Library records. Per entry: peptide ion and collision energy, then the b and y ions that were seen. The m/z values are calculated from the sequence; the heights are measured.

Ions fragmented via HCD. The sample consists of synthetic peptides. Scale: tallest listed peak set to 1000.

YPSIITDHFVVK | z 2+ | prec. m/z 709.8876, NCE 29
147.113 = 190 (y(1)); 246.181 = 230 (y(2)); 261.123 = 260 (b(2)); 345.250 = 90 (y(3));
348.155 = 240 (b(3)); 423.229 = 10 (y(7)^2+); 461.239 = 120 (b(4)); 464.232 = 80 (b(8)^2+);
479.771 = 60 (y(8)^2+); 492.318 = 80 (y(4)); 536.313 = 60 (y(9)^2+); 537.766 = 190 (b(9)^2+);
574.324 = 70 (b(5)); 579.830 = 180 (y(10)^2+); 587.301 = 160 (b(10)^2+); 628.356 = 1000 (y(11)^2+);
629.377 = 250 (y(5)); 636.835 = 60 (b(11)^2+); 675.371 = 10 (b(6)); 744.404 = 120 (y(6));
790.398 = 60 (b(7)); 845.452 = 470 (y(7)); 927.457 = 60 (b(8)); 958.536 = 580 (y(8));
1071.620 = 160 (y(9)); 1074.526 = 70 (b(9)); 1158.652 = 450 (y(10)); 1173.594 = 120 (b(10));
1255.704 = 60 (y(11)); 1272.662 = 60 (b(11))

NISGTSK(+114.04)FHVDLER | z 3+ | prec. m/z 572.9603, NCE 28
175.119 = 40 (y(1)); 228.134 = 110 (b(2)); 315.166 = 20 (b(3)); 417.246 = 40 (y(3));
458.238 = 10 (y(7)^2+); 532.273 = 50 (y(4)); 579.307 = 30 (y(8)^2+); 622.823 = 70 (y(9)^2+);
631.341 = 40 (y(5)); 673.347 = 50 (y(10)^2+); 701.857 = 160 (y(11)^2+); 745.373 = 1000 (y(12)^2+);
768.400 = 70 (y(6)); 801.915 = 20 (y(13)^2+); 802.405 = 20 (b(7)); 915.468 = 60 (y(7))

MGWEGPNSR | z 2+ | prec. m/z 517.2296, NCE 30
175.119 = 30 (y(1)); 189.069 = 80 (b(2)); 262.151 = 30 (y(2)); 375.149 = 170 (b(3));
423.199 = 80 (y(7)^2+); 473.247 = 210 (y(4)); 504.191 = 90 (b(4)); 530.268 = 1000 (y(5));
659.311 = 690 (y(6)); 845.390 = 140 (y(7)); 902.411 = 530 (y(8))